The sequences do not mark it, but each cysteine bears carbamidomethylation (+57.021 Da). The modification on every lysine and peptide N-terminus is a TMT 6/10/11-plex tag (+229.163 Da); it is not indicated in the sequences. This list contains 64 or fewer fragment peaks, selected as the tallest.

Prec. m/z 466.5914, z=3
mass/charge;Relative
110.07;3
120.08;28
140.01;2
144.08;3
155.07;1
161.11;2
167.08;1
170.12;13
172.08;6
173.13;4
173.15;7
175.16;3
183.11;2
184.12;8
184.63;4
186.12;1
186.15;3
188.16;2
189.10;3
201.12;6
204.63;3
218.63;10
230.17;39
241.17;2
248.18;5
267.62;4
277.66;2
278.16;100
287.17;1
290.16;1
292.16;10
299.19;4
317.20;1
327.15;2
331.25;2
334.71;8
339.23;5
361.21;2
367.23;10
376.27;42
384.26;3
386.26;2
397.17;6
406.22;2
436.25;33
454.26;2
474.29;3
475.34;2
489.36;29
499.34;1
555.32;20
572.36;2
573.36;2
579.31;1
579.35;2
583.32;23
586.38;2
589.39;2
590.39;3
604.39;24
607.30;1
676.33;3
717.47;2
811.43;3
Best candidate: HS(ph)FLDLK
Match confidence: 0.70
Alternative assignments: HS(ph)FIDLK (prob. 0.30)
I/L variants: identical fragment masses.
Peak identities for the first candidate: [(110.07, "imm H"), (120.08, "imm F"), (184.12, "b(1)^2+"), (218.63, "b(2)-98^2+"), (230.17, "whole tag"), (267.62, "b(2)^2+"), (292.16, "b(3)-98^2+"), (339.23, "a(1)"), (367.23, "b(1)"), (376.27, "y(1)"), (406.22, "b(5)-98^2+"), (436.25, "b(2)-98"), (489.36, "y(2)"), (583.32, "b(3)-98"), (586.38, "y(3)-18"), (604.39, "y(3)"), (717.47, "y(4)"), (811.43, "b(5)-98")]

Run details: Sample from Homo sapiens. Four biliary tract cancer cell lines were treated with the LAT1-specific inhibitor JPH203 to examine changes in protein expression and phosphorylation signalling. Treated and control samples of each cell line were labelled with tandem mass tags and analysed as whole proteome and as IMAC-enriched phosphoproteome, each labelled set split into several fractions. Sample conditions: strain: HuCCT1; material: biliary tract cancer cells; extract: IMAC phosphopeptide enrichment. Proteins were subjected to digestion with trypsin. The measurements were made on Q Exactive.